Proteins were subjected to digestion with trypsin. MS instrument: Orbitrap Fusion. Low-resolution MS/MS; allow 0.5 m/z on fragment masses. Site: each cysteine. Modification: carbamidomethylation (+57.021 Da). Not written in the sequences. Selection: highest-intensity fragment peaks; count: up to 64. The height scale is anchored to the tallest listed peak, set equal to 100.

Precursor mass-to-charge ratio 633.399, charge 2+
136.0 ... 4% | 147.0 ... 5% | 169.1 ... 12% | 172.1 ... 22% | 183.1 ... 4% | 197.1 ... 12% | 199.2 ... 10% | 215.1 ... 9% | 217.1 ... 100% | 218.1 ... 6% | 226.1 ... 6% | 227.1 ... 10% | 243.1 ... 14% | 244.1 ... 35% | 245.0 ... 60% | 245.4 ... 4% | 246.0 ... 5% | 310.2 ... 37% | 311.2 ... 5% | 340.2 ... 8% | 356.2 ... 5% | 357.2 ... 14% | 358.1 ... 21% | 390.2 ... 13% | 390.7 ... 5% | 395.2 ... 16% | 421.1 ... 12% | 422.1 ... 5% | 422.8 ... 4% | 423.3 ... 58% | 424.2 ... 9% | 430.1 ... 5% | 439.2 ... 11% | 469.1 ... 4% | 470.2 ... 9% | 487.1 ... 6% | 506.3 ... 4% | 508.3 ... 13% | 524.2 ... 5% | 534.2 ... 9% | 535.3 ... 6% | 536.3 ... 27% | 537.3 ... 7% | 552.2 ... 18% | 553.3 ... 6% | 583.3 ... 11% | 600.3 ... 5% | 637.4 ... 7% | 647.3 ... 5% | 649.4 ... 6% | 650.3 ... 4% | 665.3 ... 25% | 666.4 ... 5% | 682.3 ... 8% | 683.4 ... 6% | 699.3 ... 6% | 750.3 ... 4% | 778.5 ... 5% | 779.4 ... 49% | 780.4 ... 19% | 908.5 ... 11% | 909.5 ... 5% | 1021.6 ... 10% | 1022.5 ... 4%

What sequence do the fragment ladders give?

Neutral mass 1264.783 Da (precursor m/z 633.399, 2+).

Reading the y ions from the C-terminus, with water plus a proton (19.018) as the start:
y1 147.0: +128.0 = K/Q
y2 244.1: +97.1 = P
y3 357.2: +113.1 = L/I
y4 470.2: +113.0 = L/I
y5 583.3: +113.1 = L/I
y6 682.3: +99.0 = V
y7 779.4: +97.1 = P
y8 908.5: +129.1 = E
y9 1021.6: +113.1 = L/I
From the final y ion to the full peptide (MH+): 244.2 = a mass that would fit D + E, or F + P, or L/I + M, or M(+15.99) + P

The b series goes from the N-terminus, and its starting value is a proton (1.007):
b2 245.0: +244.0 = a mass that would fit D + E, or F + P, or L/I + M, or M(+15.99) + P
b3 358.1: +113.1 = L/I
b4 487.1: +129.0 = E
b(n) 909.5: +422.4 = an unresolved gap
b(n) 1022.5: +113.0 = L/I
How far from the last b ion to MH+ minus water? 225.3 = a mass that would fit K/Q + P

Sequence with mass gaps: [gap 244.0]LEPVLLLP(K/Q). L = Leu or Ile.

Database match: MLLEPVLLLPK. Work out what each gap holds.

244.0 = ML (calculated 244.125)
Its calculated mass is 1264.783 Da, and the precursor gives 1264.783.

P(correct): 99%
Peak labels: 147.0 = y1 | 244.1 = y2 | 357.2 = y3 | 470.2 = y4 | 583.3 = y5 | 682.3 = y6 | 779.4 = y7 | 390.2 = y7^2 | 908.5 = y8 | 1021.6 = y9 | 245.0 = b2 | 358.1 = b3 | 487.1 = b4 | 909.5 = b8 | 1022.5 = b9 | 226.1 = y2-18 | 469.1 = b4-18 | 665.3 = b6-18 | 778.5 = b7-18 | 217.1 = a2 | 227.1 = b2-18 or y2-17 | 666.4 = b6-18 M+1 | 780.4 = y7 M+1